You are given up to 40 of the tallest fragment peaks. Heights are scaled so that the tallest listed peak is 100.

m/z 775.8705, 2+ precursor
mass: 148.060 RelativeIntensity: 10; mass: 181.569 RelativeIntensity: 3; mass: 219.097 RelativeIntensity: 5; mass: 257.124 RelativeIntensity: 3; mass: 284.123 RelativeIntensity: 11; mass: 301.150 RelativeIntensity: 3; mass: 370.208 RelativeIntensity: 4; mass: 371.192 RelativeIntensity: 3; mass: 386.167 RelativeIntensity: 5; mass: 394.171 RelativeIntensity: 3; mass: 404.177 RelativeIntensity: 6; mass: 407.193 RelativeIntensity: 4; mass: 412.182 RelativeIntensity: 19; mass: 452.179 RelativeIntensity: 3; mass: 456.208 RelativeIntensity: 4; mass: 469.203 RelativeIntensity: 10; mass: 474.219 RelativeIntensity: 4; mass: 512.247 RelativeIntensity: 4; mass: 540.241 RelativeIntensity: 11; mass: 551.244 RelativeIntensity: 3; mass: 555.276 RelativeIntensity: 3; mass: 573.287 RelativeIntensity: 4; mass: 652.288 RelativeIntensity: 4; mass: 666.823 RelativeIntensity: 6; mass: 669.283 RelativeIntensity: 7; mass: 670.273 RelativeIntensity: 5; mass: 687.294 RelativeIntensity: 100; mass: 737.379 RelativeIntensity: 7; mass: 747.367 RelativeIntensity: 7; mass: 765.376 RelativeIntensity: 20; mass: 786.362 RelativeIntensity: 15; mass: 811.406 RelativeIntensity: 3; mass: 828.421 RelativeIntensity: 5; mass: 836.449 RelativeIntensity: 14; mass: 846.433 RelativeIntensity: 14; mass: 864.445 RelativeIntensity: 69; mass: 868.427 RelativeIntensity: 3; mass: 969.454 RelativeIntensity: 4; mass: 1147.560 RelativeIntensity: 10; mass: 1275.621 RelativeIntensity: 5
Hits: {"KYDGSTIVPGEQGAE": "99%"}
Modifications: none | Molecular formula: C66H103N17O26 | Monoisotopic mass: 1549.7260 Da | Intensity explained: 87% | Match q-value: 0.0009 | Species: Homo sapiens | Order taken from the database: K1-D3, G4-S5, P9-E11
Fragment ions:
148.060: y1
219.097: y2
404.177: y4
687.294: y7
786.362: y8
407.193: b3
551.244: b5
652.288: b6
765.376: b7
864.445: b8
1147.560: b11
1275.621: b12
666.823: b13^2+
386.167: y4-H2O
669.283: y7-H2O
670.273: y7-NH3
747.367: b7-H2O
846.433: b8-H2O
737.379: a7
836.449: a8
257.124: internal QGA
284.123: internal PGE
412.182: internal PGEQ
469.203: internal PGEQG
540.241: internal PGEQGA

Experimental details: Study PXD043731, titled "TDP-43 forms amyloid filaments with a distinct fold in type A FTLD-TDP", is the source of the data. The sample analysed here came from Homo sapiens. The enzyme used for digestion was chymotrypsin. Spectra were recorded on Orbitrap Eclipse using HCD fragmentation.